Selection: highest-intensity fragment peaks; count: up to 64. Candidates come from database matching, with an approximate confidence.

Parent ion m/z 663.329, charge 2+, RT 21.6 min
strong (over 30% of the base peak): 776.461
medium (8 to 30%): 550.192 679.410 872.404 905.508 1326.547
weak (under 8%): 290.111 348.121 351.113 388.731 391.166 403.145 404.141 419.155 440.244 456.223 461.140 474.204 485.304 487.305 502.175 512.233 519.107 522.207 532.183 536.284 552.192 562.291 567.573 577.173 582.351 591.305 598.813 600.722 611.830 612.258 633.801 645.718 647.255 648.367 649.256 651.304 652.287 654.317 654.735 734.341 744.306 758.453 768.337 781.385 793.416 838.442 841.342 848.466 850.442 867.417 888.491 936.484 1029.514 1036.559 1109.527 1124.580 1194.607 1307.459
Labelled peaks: b3 (290.111); internal SME (348.121); y7²⁺ (388.731); b4-H2O (403.145); internal ASME (419.155); y4 (485.304); b5-H2O (532.183); b5 (550.192); y10²⁺ (562.291); y5 (582.351); b6 (647.255); prec-H2O²⁺ (654.317); y6 (679.410); b7 (744.306); y7 (776.461); b8 (841.342); y8-NH3 (888.491); y8 (905.508); y9 (1036.559); y11 (1194.607)
Sequences that fit:
#1 MASMEPPPPQLK (high)
Formula: C58H96N14O17S2
Monoisotopic mass: 1324.6519 Da
Backbone bonds with an ion: 8 of 11
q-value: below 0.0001
Protein: Vacuolar protein sorting-associated protein 1 (PDIGIT_LOCUS2932, A0A9W4U4V0)
Protein positions: 683-694
Species: Periconia digitata
Precursor neutral mass: 1324.643 Da
Residues whose order the peaks leave open: P9-K12

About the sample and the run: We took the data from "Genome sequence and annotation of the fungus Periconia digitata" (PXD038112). In terms of species, the sample is from Periconia digitata. Sample details: strain: Y3 (CNCM I-4278); material: mycelium. Proteins were cut into peptides with trypsin. Acquisition was done on timsTOF Pro.